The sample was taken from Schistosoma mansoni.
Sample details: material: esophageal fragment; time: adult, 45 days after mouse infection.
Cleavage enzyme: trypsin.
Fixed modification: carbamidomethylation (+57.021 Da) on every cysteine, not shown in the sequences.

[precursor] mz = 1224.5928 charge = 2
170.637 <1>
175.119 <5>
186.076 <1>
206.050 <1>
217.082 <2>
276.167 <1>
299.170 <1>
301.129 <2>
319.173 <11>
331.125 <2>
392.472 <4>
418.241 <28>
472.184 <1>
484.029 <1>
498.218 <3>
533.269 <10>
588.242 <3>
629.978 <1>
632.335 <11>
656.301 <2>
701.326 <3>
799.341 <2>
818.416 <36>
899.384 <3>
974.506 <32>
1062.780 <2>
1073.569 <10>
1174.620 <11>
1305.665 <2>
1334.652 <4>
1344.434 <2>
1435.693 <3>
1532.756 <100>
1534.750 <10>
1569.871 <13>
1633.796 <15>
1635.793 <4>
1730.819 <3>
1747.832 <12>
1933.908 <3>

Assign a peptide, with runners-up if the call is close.
IASENWNTPTCTVGVWVDVGSR 90%

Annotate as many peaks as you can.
[(175.119, "y1"), (319.173, "y3"), (418.241, "y4"), (533.269, "y5"), (632.335, "y6"), (818.416, "y7"), (974.506, "y9"), (1073.569, "y10"), (1174.620, "y11"), (1334.652, "y12"), (1435.693, "y13"), (1532.756, "y14"), (1633.796, "y15"), (1747.832, "y16"), (1933.908, "y17"), (701.326, "b6"), (1730.819, "y16-17"), (498.218, "b5-17"), (899.384, "b8-17"), (217.082, "SE internal"), (301.129, "NW internal"), (331.125, "SEN internal")]

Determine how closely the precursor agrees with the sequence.
The calculated m/z equals 1224.5843; accordingly, the error equals +7.0 ppm.

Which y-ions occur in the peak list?
y1, y3, y4, y5, y6, y7, y9, y10, y11, y12, y13, y14, y15, y16 and y17.

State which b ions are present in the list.
b6.

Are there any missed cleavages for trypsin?
None were missed.